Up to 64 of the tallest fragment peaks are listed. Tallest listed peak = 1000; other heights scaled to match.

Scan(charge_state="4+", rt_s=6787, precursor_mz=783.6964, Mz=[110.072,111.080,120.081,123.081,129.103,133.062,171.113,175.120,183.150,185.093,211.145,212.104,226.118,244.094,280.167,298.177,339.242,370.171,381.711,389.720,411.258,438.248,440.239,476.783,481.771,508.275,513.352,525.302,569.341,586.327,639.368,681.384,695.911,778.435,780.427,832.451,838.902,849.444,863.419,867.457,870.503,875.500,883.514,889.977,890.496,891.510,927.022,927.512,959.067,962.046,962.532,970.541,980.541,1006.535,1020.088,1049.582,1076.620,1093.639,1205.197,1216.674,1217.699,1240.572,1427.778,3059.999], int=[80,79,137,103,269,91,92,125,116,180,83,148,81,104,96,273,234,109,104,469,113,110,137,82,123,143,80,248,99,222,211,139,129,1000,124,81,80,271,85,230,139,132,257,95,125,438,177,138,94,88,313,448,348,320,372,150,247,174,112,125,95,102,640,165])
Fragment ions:
175.120: y1
440.239: y3
681.384: y5
778.435: y6
389.720: y6^2+
891.510: y7
1006.535: y8
1216.674: y10
1427.778: y12
883.514: y15^2+
927.022: y16^2+
970.541: y17^2+
1020.088: y18^2+
1076.620: y19^2+
1205.197: y22^2+
185.093: b2
298.177: b3
411.258: b4
525.302: b5
780.427: b8
867.457: b9
980.541: b10
1093.639: b11
212.104: y3-NH3^2+
280.167: b3-H2O
508.275: b5-NH3
849.444: b9-H2O
962.532: b10-H2O
1217.699: b24-NH3^2+
183.150: int(PL-CO)
211.145: int(PL)
226.118: int(PQ)
339.242: int(PLK)
370.171: int(NPTG)
110.072: H immonium
Putative peptide: PSLLNPTGSILVSSPLKPNPLDLPQLQHR
Estimated confidence: 0.99
Mods: none | Precursor mass error: +2.0 ppm | Intensity explained: 71% | Backbone bonds with an ion: 20 of 28 | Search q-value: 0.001 | Observed mass: 3130.756 Da

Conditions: Digestion protease: trypsin. For these spectra the fragmentation method was HCD.